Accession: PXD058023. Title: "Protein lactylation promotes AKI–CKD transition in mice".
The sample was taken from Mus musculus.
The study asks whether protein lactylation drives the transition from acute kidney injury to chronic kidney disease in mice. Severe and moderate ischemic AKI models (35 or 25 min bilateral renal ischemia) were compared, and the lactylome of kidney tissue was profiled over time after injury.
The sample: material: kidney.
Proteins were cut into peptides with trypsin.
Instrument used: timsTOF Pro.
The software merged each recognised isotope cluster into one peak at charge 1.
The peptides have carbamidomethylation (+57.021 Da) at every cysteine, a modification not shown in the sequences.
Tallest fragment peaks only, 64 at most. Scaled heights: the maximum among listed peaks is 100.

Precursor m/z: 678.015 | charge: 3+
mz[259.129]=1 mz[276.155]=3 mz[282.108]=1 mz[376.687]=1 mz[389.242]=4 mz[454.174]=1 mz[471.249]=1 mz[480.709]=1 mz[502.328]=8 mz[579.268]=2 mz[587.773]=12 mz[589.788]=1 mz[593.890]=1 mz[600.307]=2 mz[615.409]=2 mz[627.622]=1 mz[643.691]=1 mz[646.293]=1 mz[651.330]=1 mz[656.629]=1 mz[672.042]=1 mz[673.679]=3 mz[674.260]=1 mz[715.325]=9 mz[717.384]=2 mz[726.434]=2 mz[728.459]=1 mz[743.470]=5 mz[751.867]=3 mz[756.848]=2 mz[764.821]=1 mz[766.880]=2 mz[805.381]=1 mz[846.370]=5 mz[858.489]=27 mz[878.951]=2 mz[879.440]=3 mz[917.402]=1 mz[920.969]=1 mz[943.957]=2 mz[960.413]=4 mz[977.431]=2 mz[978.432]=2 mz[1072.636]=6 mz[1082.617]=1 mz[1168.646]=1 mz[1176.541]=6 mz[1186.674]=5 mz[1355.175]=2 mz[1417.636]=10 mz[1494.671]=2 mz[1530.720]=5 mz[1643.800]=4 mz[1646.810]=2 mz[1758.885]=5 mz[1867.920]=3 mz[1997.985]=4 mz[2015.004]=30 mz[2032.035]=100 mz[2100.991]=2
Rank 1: KVENEDMNK[hydroxyisobutyryl]DQILLEK
Estimated probability: 90%
Modifications: hydroxyisobutyrylation on K9; Intensity explained: 72%; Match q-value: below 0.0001; Protein: Septin-2 (Septin2, P42208); Location: 310-325; Organism: Mus musculus; Measured neutral mass: 2031.023 Da; Residues whose order the peaks leave open: K1-N4, E15-K16
Fragment annotation: y2-NH3 (259.13), y2 (276.16), y3 (389.24), b4 (471.25), b8^2+ (480.71), y4 (502.33), b9-NH3^2+ (579.27), b9^2+ (587.77), b5 (600.31), y5 (615.41), b6 (715.33), y6-NH3 (726.43), y6 (743.47), b12-H2O^2+ (756.85), b7 (846.37), y7 (858.49), b14^2+ (878.95), y15-NH3^2+ (943.96), b8 (960.41), y8 (1072.64), y9-H2O (1168.65), y9 (1186.67), b11 (1417.64), b12 (1530.72), b13 (1643.80), b15-H2O (1867.92), prec (2032.04)